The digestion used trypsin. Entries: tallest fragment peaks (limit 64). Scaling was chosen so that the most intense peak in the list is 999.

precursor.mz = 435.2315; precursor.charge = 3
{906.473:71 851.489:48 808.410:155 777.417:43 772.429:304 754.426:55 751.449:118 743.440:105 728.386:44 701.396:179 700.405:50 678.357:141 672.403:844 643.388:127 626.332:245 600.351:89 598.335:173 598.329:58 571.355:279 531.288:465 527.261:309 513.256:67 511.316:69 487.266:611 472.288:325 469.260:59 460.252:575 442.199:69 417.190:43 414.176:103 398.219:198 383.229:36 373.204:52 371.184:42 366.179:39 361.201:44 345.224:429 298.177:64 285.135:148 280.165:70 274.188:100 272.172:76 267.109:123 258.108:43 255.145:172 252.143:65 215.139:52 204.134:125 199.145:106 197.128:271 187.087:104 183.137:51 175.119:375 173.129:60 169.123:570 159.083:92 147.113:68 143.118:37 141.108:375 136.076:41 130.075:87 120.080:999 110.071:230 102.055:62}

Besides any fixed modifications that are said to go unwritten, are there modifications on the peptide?
No, none to report.

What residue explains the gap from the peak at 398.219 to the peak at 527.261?
Gap 129.042: glutamate (E), residue mass 129.043.

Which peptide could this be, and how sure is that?
LFHEVFADAVR - near certain

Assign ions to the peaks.
175.12 -> y1; 274.19 -> y2; 345.22 -> y3; 460.25 -> y4; 531.29 -> y5; 678.36 -> y6; 906.47 -> y8; 398.22 -> b3; 527.26 -> b4; 626.33 -> b5; 598.34 -> a5; 258.11 -> ADA internal; 366.18 -> HEV internal; 414.18 -> FHE internal; 102.06 -> Imm-E; 110.07 -> Imm-H; 120.08 -> Imm-F

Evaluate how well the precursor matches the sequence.
Calculated m/z: 435.2313; error: +0.5 ppm.

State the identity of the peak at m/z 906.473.
The signal at m/z 906.473 corresponds to y8, namely the last 8 residues (EVFADAVR), charge 1+.

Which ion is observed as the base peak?
m/z: 120.080 | Ion: Imm-F | Description: the immonium ion of phenylalanine

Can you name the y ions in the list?
y1, y2, y3, y4, y5, y6 and y8.